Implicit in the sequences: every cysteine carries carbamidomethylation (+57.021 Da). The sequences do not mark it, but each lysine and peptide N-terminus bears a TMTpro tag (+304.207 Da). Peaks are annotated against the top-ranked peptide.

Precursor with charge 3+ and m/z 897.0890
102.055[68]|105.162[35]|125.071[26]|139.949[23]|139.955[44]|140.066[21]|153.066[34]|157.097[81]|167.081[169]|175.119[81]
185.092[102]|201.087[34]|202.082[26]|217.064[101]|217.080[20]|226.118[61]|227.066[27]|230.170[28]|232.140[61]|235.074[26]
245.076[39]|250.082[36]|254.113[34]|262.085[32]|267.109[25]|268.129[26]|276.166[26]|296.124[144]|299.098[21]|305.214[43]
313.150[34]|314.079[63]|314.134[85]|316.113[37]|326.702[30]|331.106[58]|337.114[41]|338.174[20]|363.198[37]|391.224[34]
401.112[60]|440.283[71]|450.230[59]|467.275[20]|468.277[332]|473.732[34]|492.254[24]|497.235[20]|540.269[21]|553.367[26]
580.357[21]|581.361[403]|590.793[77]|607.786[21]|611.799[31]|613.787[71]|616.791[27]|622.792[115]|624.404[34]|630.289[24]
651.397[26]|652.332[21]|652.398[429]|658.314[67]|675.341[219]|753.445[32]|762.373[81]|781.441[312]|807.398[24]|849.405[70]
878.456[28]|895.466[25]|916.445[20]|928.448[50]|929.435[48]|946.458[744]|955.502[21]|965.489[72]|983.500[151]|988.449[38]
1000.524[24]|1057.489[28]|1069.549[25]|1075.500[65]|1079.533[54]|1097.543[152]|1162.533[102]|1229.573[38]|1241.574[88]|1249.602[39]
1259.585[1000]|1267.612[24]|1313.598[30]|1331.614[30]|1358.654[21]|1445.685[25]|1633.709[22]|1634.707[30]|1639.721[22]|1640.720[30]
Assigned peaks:
175.119: y1 +R
276.166: y2 +T
363.198: y3 +S
450.230: y4 +S
675.341: y6 +PQ
338.174: y6²⁺
762.373: y7 +S
849.405: y8 +S
946.458: y9 +P
473.732: y9²⁺
1075.500: y10 +E
1162.533: y11 +S
1259.585: y12 +P
1358.654: y13 +V
1445.685: y14 +S
468.277: b1 +Y
581.361: b2 +L
652.398: b3 +A
781.441: b4 +E
983.500: b6 +DS
1097.543: b7 +N
1331.614: b9 +M(ox)S
658.314: y6-NH3
928.448: y9-H2O
929.435: y9-NH3
1057.489: y10-H2O
1241.574: y12-H2O
878.456: b5-H2O
965.489: b6-H2O
1079.533: b7-H2O
1267.612: b9-CH4SO
1313.598: b9-H2O
440.283: a1
553.367: a2
624.404: a3
753.445: a4
955.502: a6
1069.549: a7
157.097: PS-CO internal
167.081: PS-H2O internal
185.092: PS internal
201.087: AE internal
202.082: SN internal
217.064: M(ox)S-H2O internal
217.080: SE internal
226.118: PQ internal
227.066: ED-H2O internal
235.074: M(ox)S internal
245.076: ED internal
262.085: NM(ox) internal
296.124: PSE-H2O internal
313.150: SPQ internal
314.134: PSE internal
316.113: AED internal
497.235: PSSPQ internal
102.055: immonium E
305.214: tag ion
Candidates:
1. YLAEDSNM(ox)SVPSEPSSPQSSTR [99%]
Mods: oxidation on M8 | Precursor error: -2.1 ppm | Matched intensity: 80% | Bonds covered: 19 of 21 | From protein: Serine/threonine-protein kinase PRP4 homolog (PRP4K, Q13523) | Protein's organism: Homo sapiens | Precursor neutral mass: 2688.245 Da | Residues the ladder does not order: D5-S6, P17-Q18

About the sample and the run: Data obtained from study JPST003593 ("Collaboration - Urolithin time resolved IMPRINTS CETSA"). The sample was taken from Homo sapiens. Experimental condition: strain: HEK293; material: cells; fraction: 2. Protease: trypsin. The measurements used Q Exactive as the mass spectrometer and HCD for fragmentation.